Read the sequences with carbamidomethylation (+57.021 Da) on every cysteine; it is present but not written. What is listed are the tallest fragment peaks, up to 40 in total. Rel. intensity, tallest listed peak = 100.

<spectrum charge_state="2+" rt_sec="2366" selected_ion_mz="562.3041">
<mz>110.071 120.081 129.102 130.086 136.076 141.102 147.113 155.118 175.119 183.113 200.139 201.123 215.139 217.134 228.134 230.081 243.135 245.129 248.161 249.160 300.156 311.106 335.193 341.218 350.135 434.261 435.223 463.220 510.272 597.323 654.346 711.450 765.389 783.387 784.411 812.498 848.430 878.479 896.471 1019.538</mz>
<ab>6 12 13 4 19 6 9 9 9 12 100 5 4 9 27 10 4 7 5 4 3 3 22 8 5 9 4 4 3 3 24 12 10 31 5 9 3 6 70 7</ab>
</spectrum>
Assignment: NILEGYVSTK
Posterior probability: 0.99
Modified residues: none | Chemical formula: C50H82N12O17 | Mass error: +1.4 ppm | Intensity explained: 71% | Bonds covered: 8 of 9
What each peak is:
ion	m/z
y1-H2O	129.102
y1-NH3	130.086
Imm-Y	136.076
y1	147.113
a2	200.139
internal-LE-CO	215.139
b2	228.134
internal-LE	243.135
y2	248.161
internal-LEG	300.156
y3	335.193
b3	341.218
internal-EGY	350.135
y4	434.261
internal-LEGY	463.220
y5	597.323
y6	654.346
y7	783.387
y8	896.471

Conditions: Sample conditions: organism: Meandrina meandrites; material: coral nubbin (tissue with skeleton). Enzyme: trypsin. The measurements were made on Orbitrap Fusion Lumos.